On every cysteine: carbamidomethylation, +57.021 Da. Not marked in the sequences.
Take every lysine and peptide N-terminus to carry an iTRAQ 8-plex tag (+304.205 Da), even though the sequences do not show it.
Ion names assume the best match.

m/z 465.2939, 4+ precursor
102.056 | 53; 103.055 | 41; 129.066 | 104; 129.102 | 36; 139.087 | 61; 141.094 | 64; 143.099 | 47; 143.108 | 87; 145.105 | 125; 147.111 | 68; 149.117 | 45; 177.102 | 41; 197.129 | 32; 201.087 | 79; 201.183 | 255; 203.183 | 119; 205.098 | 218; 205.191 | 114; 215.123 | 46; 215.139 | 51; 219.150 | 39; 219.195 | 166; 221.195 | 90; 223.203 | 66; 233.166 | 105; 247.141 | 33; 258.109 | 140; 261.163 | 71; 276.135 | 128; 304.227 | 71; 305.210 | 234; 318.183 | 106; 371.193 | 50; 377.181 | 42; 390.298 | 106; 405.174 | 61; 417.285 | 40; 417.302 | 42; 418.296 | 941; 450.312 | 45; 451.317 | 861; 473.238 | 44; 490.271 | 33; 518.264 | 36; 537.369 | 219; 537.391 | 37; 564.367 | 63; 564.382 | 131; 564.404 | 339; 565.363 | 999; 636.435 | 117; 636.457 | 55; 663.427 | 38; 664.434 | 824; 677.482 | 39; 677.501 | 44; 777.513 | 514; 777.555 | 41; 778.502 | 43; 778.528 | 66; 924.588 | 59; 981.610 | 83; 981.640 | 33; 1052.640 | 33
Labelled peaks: 451.317: y1 +K, 564.404: y2 +L, 677.482: y3 +I, 418.296: b1 +L, 565.363: b2 +F, 664.434: b3 +V, 777.513: b4 +L, 924.588: b5 +F, 981.610: b6 +G, 1052.640: b7 +A, 390.298: a1, 537.369: a2, 636.435: a3, 129.066: internal GA, 177.102: internal FG-CO, 201.087: internal AE, 205.098: internal FG, 258.109: internal GAE, 276.135: internal FGA, 318.183: internal LFG, 371.193: internal GAEI, 405.174: internal FGAE, 102.056: imm(E), 305.210: whole tag
Candidate sequences:
1. LFVLFGAEILK	0.99
Mods: only the fixed ones
Theoretical neutral mass: 1857.1589 Da
Mass error: -6.7 ppm
Share of listed intensity explained: 70%
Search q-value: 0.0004
Protein match: Transaldolase (TALDO1, A0ABI7W701)
Protein's organism: Felis catus
Measured neutral mass: 1857.146 Da
Order not fixed by the main ion series: none

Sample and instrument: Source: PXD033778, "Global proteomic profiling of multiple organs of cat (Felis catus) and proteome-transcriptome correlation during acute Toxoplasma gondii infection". Sample origin: Felis catus. Sample details: time: 7 days post-infection. Cleaved with trypsin. MS instrument: TripleTOF 5600.